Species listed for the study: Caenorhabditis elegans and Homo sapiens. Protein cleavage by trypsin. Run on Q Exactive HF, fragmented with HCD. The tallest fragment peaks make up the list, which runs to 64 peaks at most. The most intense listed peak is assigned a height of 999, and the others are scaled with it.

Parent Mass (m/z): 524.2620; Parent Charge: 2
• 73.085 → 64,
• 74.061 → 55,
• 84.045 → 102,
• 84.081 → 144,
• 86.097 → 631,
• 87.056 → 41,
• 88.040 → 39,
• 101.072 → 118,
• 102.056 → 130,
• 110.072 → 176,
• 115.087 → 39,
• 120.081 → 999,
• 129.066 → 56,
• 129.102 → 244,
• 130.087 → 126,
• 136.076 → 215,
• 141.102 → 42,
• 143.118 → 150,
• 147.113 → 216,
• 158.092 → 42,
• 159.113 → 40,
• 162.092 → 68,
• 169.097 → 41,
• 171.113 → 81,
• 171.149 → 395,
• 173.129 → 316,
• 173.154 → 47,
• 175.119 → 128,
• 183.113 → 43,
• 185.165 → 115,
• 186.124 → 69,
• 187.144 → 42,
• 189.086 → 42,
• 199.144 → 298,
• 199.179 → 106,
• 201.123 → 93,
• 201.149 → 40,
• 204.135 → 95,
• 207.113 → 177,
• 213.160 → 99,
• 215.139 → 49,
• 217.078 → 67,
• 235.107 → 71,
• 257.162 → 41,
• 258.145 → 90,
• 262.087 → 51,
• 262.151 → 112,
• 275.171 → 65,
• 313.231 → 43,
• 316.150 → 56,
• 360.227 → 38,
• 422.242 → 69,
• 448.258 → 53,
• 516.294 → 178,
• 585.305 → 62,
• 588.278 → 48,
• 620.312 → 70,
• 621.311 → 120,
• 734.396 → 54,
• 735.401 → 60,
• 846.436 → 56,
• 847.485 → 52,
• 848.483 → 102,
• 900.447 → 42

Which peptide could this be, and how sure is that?
FSEVYFQK [secure, 99%]

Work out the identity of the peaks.
- imm(E-H2O), 84.045
- imm(K-NH3), 84.081
- imm(Q), 101.072
- imm(E), 102.056
- imm(F), 120.081
- y1-H2O, 129.102
- y1-NH3, 130.087
- imm(Y), 136.076
- y1, 147.113
- a2, 207.113
- b2, 235.107
- y2-H2O, 257.162
- y2-NH3, 258.145
- y2, 275.171
- internal SEV, 316.150
- y3, 422.242
- y4, 585.305
- y7, 900.447

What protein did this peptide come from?
Malectin domain-containing protein (CELE_F44E2.10, Q95QG1, Caenorhabditis elegans), residues 120 to 127.

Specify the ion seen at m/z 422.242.
The signal at m/z 422.242 corresponds to y3, namely the last 3 residues (FQK), charge 1+.

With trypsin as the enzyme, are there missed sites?
No, none.

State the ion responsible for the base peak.
m/z 120.081 represents imm(F), namely the immonium ion of phenylalanine.